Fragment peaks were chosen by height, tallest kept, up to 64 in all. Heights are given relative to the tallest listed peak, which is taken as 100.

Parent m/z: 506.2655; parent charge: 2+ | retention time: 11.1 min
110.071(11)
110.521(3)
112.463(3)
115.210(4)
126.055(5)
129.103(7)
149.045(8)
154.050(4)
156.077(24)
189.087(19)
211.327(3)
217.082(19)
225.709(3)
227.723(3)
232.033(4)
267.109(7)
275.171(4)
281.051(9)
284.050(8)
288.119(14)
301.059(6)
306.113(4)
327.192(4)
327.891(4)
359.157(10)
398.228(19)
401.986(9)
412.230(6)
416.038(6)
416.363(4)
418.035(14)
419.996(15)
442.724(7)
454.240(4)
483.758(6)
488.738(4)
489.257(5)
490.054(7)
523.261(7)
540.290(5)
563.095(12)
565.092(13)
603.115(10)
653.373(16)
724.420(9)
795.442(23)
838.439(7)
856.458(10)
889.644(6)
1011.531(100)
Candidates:
#1 SEAALQKQH	0.99
Modified residues: none
Chemical formula: C42H70N14O15
Theoretical neutral mass: 1010.5145 Da
Precursor error: +1.9 ppm
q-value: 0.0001
What each peak is:
110.071(11) immonium H
110.521(3) n/a
112.463(3) n/a
115.210(4) n/a
126.055(5) n/a
129.103(7) n/a
149.045(8) n/a
154.050(4) n/a
156.077(24) y1
189.087(19) a2
211.327(3) n/a
217.082(19) b2
225.709(3) n/a
227.723(3) n/a
232.033(4) n/a
267.109(7) y2-NH3
275.171(4) n/a
281.051(9) n/a
284.050(8) n/a
288.119(14) b3
301.059(6) n/a
306.113(4) n/a
327.192(4) y5²⁺
327.891(4) n/a
359.157(10) b4
398.228(19) y7²⁺
401.986(9) n/a
412.230(6) y3
416.038(6) n/a
416.363(4) n/a
418.035(14) n/a
419.996(15) n/a
442.724(7) n/a
454.240(4) y8-NH3²⁺
483.758(6) n/a
488.738(4) n/a
489.257(5) n/a
490.054(7) n/a
523.261(7) y4-NH3
540.290(5) y4
563.095(12) n/a
565.092(13) n/a
603.115(10) n/a
653.373(16) y5
724.420(9) y6
795.442(23) y7
838.439(7) b8-H2O
856.458(10) b8
889.644(6) n/a
1011.531(100) n/a

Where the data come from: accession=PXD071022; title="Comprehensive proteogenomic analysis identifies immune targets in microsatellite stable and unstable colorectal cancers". The biological material was derived from Homo sapiens. Conditions of this sample: material: primary tumor tissue (sigmoid colon); clinical group: colon adenocarcinoma; extract: HLA class I peptides (W6/32 immunoprecipitation). There was no protease digestion in this experiment. Run on Orbitrap Ascend.